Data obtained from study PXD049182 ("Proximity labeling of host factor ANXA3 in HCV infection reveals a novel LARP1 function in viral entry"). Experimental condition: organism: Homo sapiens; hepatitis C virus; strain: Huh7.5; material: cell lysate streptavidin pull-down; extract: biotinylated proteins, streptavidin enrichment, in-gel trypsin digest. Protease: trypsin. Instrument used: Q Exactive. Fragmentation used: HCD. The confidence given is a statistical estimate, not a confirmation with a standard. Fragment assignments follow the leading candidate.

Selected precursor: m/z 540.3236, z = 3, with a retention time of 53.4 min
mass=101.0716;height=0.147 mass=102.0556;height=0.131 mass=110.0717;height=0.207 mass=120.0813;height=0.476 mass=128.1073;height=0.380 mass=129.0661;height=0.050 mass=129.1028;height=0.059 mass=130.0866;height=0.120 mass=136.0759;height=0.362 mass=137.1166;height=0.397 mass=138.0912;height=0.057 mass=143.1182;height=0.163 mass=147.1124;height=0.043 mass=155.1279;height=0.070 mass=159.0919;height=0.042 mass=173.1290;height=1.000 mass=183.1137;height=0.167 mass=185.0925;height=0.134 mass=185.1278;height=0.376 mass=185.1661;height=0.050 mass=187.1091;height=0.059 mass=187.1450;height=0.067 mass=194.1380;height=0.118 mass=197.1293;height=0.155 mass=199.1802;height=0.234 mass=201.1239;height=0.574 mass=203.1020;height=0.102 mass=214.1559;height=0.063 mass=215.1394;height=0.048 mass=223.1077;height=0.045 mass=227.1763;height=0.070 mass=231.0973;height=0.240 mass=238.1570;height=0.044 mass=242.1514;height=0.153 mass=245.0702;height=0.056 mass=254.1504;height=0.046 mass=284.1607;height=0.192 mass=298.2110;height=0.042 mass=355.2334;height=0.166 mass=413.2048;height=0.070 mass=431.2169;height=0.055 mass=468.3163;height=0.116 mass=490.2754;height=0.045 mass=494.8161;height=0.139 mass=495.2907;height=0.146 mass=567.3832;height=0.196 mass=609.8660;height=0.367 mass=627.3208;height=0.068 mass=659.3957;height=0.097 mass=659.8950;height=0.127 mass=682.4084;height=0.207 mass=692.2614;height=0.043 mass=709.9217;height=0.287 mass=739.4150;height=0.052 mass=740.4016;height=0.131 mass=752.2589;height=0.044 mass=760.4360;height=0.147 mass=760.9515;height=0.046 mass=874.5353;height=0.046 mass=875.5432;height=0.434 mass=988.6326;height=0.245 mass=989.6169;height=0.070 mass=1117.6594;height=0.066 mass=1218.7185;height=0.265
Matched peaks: 185.1278 [y1+ +R(+10.01)]; 298.2110 [y2+ +L]; 355.2334 [y3+ +G]; 468.3163 [y4+ +I]; 567.3832 [y5+ +V]; 682.4084 [y6+ +D]; 875.5432 [y8+ +GK(+8.01)]; 988.6326 [y9+ +I]; 494.8161 [y9++]; 1117.6594 [y10+ +E]; 1218.7185 [y11+ +T]; 609.8660 [y11++]; 659.3957 [y12++ +V]; 709.9217 [y13++ +T]; 760.4360 [y14++ +T]; 201.1239 [b2+ +VT]; 183.1137 [b2-H2O+]; 284.1607 [b3-H2O+]; 173.1290 [a2+]; 185.0925 [int TT-H2O]; 194.1380 [int GK(+8.01)]; 203.1020 [int TT]; 231.0973 [int TE]; 431.2169 [int TVTE]; 102.0556 [immonium E]; 659.8950 [y12++ M+1]
Peptide call: VTTVTEIGK(+8.01)DVIGLR(+10.01) 99%
Precursor error: +4.3 ppm | Matched intensity: 58% | Backbone bonds with an ion: 13 of 14 | From protein: Coatomer subunit alpha (COPA, P53621) | Residues: 1203-1217